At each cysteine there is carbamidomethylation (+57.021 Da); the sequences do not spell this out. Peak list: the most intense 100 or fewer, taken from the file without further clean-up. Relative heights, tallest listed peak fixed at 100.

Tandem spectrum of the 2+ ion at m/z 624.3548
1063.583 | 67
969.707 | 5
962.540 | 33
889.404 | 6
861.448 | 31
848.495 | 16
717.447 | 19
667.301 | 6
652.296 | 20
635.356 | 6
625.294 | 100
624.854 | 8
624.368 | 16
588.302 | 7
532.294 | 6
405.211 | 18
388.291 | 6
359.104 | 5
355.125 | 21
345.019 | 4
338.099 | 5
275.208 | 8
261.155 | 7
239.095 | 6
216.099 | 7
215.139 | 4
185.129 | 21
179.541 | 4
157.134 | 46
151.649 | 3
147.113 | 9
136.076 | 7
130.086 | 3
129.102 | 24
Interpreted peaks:
147.113: y1
275.208: y2
388.291: y3
717.447: y6
848.495: y7
962.540: y8
1063.583: y9
532.294: y9++
185.129: b2
129.102: y1-H2O
130.086: y1-NH3
157.134: a2
215.139: internal LT
216.099: internal TN
First choice: ALTNMTEVLKK
Probability: 0.99
Runners-up: none
Mass error: -0.4 ppm
Share of listed intensity explained: 49%
Cleavages seen: 7 of 10
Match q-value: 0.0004
Measured neutral mass: 1246.695 Da
Order not shown by the fragments: A1-L2, T6-V8

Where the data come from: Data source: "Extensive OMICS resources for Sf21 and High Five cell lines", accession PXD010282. Species listed for the study: Spodoptera frugiperda and Trichoplusia ni. Sample details: strain: High Five; material: cells; extract: tryptic peptides, high pH reversed-phase prefractionated; method: MaxQuant Andromeda peak list, HCD FTMS. Enzyme used for proteolysis: trypsin. Peaks come from MaxQuant's processed lists, in which most multiply charged fragments are given as 1+.